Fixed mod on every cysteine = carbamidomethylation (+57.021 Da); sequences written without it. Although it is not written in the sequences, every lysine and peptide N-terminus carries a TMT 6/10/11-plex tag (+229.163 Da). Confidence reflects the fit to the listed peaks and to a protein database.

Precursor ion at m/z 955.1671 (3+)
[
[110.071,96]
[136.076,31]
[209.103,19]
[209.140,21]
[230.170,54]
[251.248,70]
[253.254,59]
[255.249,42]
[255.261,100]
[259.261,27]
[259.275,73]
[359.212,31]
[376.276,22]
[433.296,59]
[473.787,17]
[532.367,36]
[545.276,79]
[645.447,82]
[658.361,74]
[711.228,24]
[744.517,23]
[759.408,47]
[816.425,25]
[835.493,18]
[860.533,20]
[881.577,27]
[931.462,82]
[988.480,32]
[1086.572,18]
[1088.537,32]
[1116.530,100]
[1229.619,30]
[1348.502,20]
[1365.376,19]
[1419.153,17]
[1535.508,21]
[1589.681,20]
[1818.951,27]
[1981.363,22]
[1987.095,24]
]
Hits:
* EADLTGDGQINYEEFAHVLVGK 99%
Mods: only the fixed ones | Chemical formula: C122[13C]8H201N29[15N]2O41 | Precursor error: -0.4 ppm | Explained intensity: 60% | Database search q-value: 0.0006
Interpreted peaks:
[
[110.071,96] = immonium H
[136.076,31] = immonium Y
[209.103,19] = internal AH
[209.140,21] = unassigned
[230.170,54] = intact tag
[251.248,70] = unassigned
[253.254,59] = unassigned
[255.249,42] = unassigned
[255.261,100] = unassigned
[259.261,27] = unassigned
[259.275,73] = unassigned
[359.212,31] = b1+
[376.276,22] = y1+
[433.296,59] = y2+
[473.787,17] = unassigned
[532.367,36] = y3+
[545.276,79] = b3+
[645.447,82] = y4+
[658.361,74] = b4+
[711.228,24] = unassigned
[744.517,23] = y5+
[759.408,47] = b5+
[816.425,25] = b6+
[835.493,18] = unassigned
[860.533,20] = unassigned
[881.577,27] = y6+
[931.462,82] = b7+
[988.480,32] = b8+
[1086.572,18] = unassigned
[1088.537,32] = a9+
[1116.530,100] = b9+
[1229.619,30] = b10+
[1348.502,20] = unassigned
[1365.376,19] = unassigned
[1419.153,17] = unassigned
[1535.508,21] = unassigned
[1589.681,20] = unassigned
[1818.951,27] = unassigned
[1981.363,22] = unassigned
[1987.095,24] = unassigned
]

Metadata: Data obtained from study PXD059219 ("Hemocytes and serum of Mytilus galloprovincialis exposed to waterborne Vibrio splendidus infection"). Taxonomy: Mytilus galloprovincialis. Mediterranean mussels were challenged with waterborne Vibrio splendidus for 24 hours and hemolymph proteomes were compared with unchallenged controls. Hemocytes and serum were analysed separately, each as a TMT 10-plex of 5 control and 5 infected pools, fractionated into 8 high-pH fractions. Conditions of this sample: run type: fraction series; material: hemocytes; tmt mix: 5 control and 5 Vibrio splendidus infected pools; fraction: high pH fraction 5. Peptides were generated by digestion with trypsin. Acquired on LTQ Orbitrap Elite.